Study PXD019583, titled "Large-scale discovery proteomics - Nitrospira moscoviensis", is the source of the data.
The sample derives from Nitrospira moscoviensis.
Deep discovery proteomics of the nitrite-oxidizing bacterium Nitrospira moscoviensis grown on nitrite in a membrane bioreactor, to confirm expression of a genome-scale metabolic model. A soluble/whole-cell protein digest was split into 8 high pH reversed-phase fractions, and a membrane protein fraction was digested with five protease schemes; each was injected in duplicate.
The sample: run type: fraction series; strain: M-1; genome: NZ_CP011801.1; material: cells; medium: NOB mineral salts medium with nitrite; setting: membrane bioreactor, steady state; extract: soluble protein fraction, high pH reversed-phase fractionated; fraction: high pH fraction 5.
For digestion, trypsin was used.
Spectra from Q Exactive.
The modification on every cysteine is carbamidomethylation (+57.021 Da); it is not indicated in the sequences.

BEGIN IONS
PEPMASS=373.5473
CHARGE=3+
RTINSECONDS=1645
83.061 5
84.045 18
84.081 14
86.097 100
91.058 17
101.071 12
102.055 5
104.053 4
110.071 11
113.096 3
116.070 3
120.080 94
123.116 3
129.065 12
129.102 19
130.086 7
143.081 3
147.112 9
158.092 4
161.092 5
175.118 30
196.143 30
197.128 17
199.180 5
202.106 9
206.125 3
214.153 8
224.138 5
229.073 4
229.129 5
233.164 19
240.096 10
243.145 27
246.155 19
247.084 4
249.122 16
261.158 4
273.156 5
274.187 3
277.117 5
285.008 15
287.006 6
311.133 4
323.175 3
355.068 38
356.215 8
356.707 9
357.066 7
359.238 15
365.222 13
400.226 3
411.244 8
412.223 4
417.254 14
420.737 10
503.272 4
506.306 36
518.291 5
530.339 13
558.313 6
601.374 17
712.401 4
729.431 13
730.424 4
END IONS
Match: LFEQAINKR (prob. 0.99)
Formula: C50H83N15O14; Monoisotopic mass: 1117.6244 Da; Error: -3.9 ppm; Intensity explained: 53%; Bond coverage: 7 of 8; Source protein: Uncharacterized protein (NITMOv2_4505, A0A0K2GJ28); Taxon: Nitrospira moscoviensis; Precursor neutral mass: 1117.620 Da; Order not shown by the fragments: N7-K8
Fragment matches:
mz,ion
84.045,imm. E-H2O
84.081,imm. K-NH3
86.097,imm. L/I
101.071,imm. Q
102.055,imm. E
120.080,imm. F
158.092,y(1)-NH3
175.118,y(1)
233.164,a(2)
243.145,b(2)-H2O
249.122,internal FE-CO
261.158,b(2)
277.117,internal FE
356.707,y(6)-NH3²⁺
365.222,y(6)²⁺
400.226,y(3)-NH3
417.254,y(3)
420.737,y(7)-H2O²⁺
503.272,y(8)²⁺
530.339,y(4)
601.374,y(5)
712.401,y(6)-NH3
729.431,y(6)